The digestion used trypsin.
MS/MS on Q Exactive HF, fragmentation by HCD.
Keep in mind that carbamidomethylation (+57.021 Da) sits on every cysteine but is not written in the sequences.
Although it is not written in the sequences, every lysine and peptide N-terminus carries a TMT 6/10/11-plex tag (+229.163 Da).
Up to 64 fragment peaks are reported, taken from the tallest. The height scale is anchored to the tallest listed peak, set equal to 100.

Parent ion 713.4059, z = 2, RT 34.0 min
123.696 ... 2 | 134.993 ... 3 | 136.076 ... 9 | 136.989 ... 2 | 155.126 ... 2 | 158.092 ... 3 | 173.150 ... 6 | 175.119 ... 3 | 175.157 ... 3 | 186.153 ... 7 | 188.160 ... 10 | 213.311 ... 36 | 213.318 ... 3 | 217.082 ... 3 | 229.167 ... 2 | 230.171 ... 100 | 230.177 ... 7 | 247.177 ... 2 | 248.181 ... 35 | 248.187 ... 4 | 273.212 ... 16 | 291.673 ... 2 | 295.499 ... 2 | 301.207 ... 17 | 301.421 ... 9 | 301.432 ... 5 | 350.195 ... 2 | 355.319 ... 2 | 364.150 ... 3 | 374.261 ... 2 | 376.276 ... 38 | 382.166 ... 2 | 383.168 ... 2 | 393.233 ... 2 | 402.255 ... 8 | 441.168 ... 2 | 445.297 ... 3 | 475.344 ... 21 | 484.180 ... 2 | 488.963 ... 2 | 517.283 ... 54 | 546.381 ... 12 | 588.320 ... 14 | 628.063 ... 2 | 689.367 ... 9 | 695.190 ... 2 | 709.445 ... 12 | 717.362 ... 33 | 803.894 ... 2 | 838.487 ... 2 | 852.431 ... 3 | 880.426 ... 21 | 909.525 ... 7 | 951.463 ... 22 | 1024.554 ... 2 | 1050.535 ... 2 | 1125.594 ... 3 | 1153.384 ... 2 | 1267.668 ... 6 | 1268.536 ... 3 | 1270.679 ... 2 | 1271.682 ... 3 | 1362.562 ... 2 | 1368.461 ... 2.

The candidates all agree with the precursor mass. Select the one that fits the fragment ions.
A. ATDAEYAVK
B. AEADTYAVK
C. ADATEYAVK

A, peptide ATDAEYAVK. Matched b and y ions stand at 16 for A, 10 for B and 12 for C.

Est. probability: 0.99
Assignments:
376.276	y1 +K
475.344	y2 +V
546.381	y3 +A
709.445	y4 +Y
838.487	y5 +E
909.525	y6 +A
1024.554	y7 +D
1125.594	y8 +T
301.207	b1 +A
402.255	b2 +T
517.283	b3 +D
588.320	b4 +A
717.362	b5 +E
880.426	b6 +Y
951.463	b7 +A
1050.535	b8 +V
273.212	a1
374.261	a2
689.367	a5
852.431	a6
217.082	internal-TD
364.150	internal-AEY
136.076	imm(Y)
230.171	whole tag